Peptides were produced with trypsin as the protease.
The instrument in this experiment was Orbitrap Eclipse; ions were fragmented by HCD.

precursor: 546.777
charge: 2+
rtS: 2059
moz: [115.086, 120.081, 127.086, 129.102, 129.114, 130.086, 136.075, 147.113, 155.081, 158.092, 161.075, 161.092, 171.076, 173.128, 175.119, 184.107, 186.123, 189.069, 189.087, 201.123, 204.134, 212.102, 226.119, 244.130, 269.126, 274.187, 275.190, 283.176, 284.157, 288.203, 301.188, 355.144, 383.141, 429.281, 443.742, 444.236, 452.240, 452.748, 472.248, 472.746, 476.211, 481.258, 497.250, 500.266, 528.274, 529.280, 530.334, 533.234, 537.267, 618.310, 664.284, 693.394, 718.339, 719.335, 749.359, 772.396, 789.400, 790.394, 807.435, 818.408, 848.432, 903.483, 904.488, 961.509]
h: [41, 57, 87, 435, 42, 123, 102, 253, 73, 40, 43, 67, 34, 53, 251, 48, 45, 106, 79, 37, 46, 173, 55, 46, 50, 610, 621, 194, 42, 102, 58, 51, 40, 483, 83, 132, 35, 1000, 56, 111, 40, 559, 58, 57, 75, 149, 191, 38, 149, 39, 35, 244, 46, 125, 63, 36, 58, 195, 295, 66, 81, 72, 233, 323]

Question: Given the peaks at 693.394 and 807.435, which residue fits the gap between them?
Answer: Gap of 114.041 observed, consistent with residue mass 114.043 for asparagine (N).

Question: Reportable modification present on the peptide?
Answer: No.

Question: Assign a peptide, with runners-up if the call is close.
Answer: MGPNYTPGKK, probability 0.98

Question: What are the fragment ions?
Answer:
147.113: y1
429.281: y4
530.334: y5
693.394: y6
807.435: y7
904.488: y8
452.748: y8++
961.509: y9
481.258: y9++
189.069: b2
129.102: y1-H2O
130.086: y1-NH3
443.742: y8-H2O++
444.236: y8-NH3++
472.248: y9-H2O++
472.746: y9-NH3++
383.141: b4-NH3
161.075: a2
127.086: int(GP-CO)
155.081: int(GP)
184.107: int(PN-CO)
186.123: int(GK)
212.102: int(PN)
269.126: int(GPN)
283.176: int(PGK)
476.211: int(PNYT)
136.075: imm. Y